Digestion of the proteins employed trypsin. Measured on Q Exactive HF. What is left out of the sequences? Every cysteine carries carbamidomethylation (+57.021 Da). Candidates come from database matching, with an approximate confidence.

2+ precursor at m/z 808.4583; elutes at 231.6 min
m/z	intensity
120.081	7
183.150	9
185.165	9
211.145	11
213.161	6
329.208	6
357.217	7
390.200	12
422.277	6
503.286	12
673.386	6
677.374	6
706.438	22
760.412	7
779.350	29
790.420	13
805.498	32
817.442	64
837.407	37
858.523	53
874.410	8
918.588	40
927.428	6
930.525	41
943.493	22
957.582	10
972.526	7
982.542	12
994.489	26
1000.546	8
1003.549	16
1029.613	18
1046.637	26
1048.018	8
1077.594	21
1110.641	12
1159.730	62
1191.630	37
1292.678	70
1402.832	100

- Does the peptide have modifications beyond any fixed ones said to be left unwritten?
  None to report.

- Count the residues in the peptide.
  The peptide has 16 residues.

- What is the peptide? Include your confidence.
  IPITNFLGSGIIGADK, near certain

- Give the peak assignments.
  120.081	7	immonium F
183.150	9	a2
185.165	9	none
211.145	11	b2
213.161	6	none
329.208	6	none
357.217	7	none
390.200	12	y4
422.277	6	none
503.286	12	y5
673.386	6	y7
677.374	6	none
706.438	22	none
760.412	7	y8
779.350	29	none
790.420	13	none
805.498	32	none
817.442	64	y9
837.407	37	none
858.523	53	none
874.410	8	none
918.588	40	none
927.428	6	none
930.525	41	y10
943.493	22	none
957.582	10	none
972.526	7	none
982.542	12	b10-H2O
994.489	26	none
1000.546	8	b10
1003.549	16	none
1029.613	18	none
1046.637	26	none
1048.018	8	none
1077.594	21	y11
1110.641	12	none
1159.730	62	none
1191.630	37	y12
1292.678	70	y13
1402.832	100	none